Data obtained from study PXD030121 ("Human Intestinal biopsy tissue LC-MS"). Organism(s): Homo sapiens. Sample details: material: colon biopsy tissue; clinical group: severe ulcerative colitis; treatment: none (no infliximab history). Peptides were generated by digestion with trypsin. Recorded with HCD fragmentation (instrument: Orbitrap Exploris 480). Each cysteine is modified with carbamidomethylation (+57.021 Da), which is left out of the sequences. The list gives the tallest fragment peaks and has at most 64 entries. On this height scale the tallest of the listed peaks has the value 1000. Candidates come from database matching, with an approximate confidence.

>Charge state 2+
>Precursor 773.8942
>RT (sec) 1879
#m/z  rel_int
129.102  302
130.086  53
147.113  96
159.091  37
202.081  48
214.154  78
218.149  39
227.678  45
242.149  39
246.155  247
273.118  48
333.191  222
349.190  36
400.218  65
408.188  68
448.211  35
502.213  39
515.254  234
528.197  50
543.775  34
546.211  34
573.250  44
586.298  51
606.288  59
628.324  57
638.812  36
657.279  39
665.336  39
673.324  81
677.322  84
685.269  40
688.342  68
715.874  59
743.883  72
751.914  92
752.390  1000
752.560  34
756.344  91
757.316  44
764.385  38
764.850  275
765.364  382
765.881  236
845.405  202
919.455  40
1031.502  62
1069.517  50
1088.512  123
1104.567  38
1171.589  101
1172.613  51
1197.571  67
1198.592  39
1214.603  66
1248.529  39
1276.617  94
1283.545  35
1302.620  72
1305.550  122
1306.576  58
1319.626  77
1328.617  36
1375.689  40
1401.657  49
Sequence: KVGDDIAK[+43.0058]ATGDWK [likely, 70%]; else K[+43.0058]VGDDIAKATGDWK [unlikely, 15%]
From protein: Large ribosomal subunit protein uL11 (RPL12, P30050)
Taxon: Homo sapiens
Peaks accounted for (first sequence): y1-H2O 129.102 | y1-NH3 130.086 | y1 147.113 | imm. W 159.091 | y2 333.191 | b4 400.218 | y3 448.211 | b5 515.254 | y5 606.288 | b6 628.324 | y6 677.322 | y8 919.455 | b12-NH3 1197.571 | b12 1214.603 | y12-NH3 1302.620 | y12 1319.626 | y13-NH3 1401.657